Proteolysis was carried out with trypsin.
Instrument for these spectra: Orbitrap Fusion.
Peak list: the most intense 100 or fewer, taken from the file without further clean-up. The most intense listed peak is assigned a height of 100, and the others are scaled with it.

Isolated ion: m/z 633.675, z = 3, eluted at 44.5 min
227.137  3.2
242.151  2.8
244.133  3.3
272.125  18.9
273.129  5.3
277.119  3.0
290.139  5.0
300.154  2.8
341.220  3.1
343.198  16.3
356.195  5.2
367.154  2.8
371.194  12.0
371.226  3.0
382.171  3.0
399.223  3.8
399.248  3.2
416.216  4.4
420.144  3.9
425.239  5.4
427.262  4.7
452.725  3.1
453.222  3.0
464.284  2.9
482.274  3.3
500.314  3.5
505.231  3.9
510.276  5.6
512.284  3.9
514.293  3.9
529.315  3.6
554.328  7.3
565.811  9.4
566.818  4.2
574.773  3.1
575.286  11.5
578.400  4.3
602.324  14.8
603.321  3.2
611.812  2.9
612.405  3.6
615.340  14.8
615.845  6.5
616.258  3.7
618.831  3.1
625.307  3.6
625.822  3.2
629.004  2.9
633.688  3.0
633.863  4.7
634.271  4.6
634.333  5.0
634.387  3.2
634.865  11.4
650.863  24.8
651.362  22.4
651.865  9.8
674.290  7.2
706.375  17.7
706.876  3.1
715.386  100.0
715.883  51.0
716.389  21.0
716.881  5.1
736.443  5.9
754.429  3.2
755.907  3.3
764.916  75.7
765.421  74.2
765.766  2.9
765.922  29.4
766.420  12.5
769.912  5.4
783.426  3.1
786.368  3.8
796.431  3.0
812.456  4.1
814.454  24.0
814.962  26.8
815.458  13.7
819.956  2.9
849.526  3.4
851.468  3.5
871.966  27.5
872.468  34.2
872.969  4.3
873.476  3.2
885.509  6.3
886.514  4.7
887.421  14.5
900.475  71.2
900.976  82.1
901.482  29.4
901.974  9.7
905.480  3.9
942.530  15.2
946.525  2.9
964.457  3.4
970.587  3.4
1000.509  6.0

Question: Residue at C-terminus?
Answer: Arginine (R)

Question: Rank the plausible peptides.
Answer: VGDVVEAVILTLDREDR
Conf.: very high, 99%
Also possible: -

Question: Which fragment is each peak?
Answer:
244.13	a3
272.13	b3
273.13	b3 isotope
300.15	internal-VEA
343.20	a4
371.19	b4
399.22	internal-VVEA
452.73	y7(2+)
565.81	y9(2+)
575.29	y4
615.34	y10(2+)
615.85	y10(2+) isotope
650.86	y11(2+)
651.36	y11(2+) isotope
651.87	y11(2+) 2nd isotope
706.38	y12-H2O(2+)
706.88	y12-H2O(2+) isotope
715.39	y12(2+)
715.88	y12(2+) isotope
716.39	y12(2+) 2nd isotope
755.91	y13-H2O(2+)
764.92	y13(2+)
765.42	y13(2+) isotope
765.92	y13(2+) 2nd isotope
766.42	y13(2+) 3rd isotope
786.37	y6-NH3
796.43	b15-H2O(2+)
814.45	y14(2+)
814.96	y14(2+) isotope
815.46	y14(2+) 2nd isotope
871.97	y15(2+)
872.47	y15(2+) isotope
872.97	y15(2+) 2nd isotope
873.48	y15(2+) 3rd isotope
887.42	y7-NH3
900.48	y16(2+)
900.98	y16(2+) isotope
901.48	y16(2+) 2nd isotope
1000.51	y8-NH3

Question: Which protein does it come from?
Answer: 30S ribosomal protein S1 (NU08_2357, A0A444VYS3, Flavobacterium anhuiense), residues 349 to 365; number of other genes with the same peptide: 1.

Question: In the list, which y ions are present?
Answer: y4, y7, y9, y10, y11, y12, y13, y14, y15 and y16.